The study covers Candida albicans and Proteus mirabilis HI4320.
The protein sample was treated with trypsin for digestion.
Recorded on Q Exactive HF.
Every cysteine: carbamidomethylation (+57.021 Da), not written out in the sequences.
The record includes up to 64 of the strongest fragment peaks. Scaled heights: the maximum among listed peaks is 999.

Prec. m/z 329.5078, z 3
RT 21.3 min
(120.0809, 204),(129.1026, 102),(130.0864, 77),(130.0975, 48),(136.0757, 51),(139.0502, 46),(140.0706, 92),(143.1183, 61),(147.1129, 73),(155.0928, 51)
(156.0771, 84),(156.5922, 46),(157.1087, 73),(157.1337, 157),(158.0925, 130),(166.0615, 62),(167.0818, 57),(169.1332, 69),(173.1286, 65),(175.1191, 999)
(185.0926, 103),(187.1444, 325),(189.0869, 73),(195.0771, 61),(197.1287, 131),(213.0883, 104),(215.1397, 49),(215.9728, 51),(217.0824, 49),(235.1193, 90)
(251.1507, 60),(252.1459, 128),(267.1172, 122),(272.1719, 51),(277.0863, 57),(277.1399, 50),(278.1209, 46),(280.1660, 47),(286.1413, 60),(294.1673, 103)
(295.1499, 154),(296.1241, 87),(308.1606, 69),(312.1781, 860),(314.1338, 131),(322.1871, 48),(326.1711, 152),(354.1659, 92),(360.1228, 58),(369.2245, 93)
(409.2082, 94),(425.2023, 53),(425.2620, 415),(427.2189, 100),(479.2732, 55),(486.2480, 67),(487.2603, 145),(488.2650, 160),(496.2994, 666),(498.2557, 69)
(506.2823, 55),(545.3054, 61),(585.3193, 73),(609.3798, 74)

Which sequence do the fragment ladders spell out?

The 3+ precursor at m/z 329.5078 corresponds to a neutral mass of 985.502 Da.

y series, read from the C-terminus, beginning at water plus a proton (19.018):
y1 175.1191: +156.1013 = R
y2 312.1781: +137.0590 = H
y3 425.2620: +113.0839 = L/I
y4 496.2994: +71.0374 = A
y5 609.3798: +113.0804 = L/I
Interval from the last y ion to the full peptide (MH+): 377.13 = residues not identified by this step

Together the steps give [gap 377.13]LALHR, with each open stretch written as its mass. I and L are not distinguished.

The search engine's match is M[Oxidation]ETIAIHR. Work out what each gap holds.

377.13 = M[Oxidation]ET (calculated 377.126)
The peptide's calculated mass is 985.502 Da.

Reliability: 99%
Peak labels: y1 (175.1191) | y2 (312.1781) | y2^2+ (156.5922) | y3 (425.2620) | y4 (496.2994) | y5 (609.3798) | b2 (277.0863) | y1-18 (157.1087) | y1-17 (158.0925) | y2-18 (294.1673) | y2-17 (295.1499) | y4-17 (479.2732) | b2-64 (213.0883) | b3-64 (314.1338) | b3-18 (360.1228) | b4-64 (427.2189) | b5-64 (498.2557) | TI-28 internal (187.1444) | TI-18 internal (197.1287) | TI internal (215.1397) | IH internal (251.1507) | AIH internal (322.1871)